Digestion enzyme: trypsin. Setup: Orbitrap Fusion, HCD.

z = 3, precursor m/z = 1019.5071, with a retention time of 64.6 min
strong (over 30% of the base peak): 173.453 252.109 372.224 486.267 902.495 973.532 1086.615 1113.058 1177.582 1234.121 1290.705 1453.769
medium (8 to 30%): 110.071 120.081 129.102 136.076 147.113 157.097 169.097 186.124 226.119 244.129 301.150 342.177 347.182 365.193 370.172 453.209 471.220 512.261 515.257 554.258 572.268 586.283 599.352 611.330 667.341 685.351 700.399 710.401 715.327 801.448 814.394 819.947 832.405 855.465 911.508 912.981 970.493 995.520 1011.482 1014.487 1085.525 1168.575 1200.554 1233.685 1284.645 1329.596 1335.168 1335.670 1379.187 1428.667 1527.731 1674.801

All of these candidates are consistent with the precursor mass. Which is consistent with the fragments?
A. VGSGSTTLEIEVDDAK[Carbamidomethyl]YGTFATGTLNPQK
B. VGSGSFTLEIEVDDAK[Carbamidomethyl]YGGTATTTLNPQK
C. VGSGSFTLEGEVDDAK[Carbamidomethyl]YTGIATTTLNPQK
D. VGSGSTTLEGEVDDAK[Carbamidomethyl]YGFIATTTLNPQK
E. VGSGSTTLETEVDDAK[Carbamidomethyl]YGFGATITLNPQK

Answer: D
Matched b and y ions by option: 14 for A, 12 for B, 13 for C, 25 for D and 14 for E.

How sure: fairly confident, 90%
Peak assignments:
372.224,y3
973.532,y9
1113.058,y20^2
1290.705,y12
1177.582,y21^2
1086.615,y10
1453.769,y13
902.495,y8
1234.121,y22^2
486.267,y4
226.119,b3-H2O
801.448,y7
1335.670,y24^2 13C
1284.645,y23^2
129.102,a2
855.465,y15^2
700.399,y6
685.351,b8-H2O
819.947,y14^2
157.097,b2
1233.685,y11
1168.575,y21-H2O^2
572.268,b7-H2O
832.405,b9
147.113,y1
370.172,b5-H2O
814.394,b9-H2O
1335.168,y24^2
120.081,imm F
599.352,y5
301.150,b4
471.220,b6-H2O
244.129,b3
912.981,y16^2
970.493,y17^2
136.076,imm Y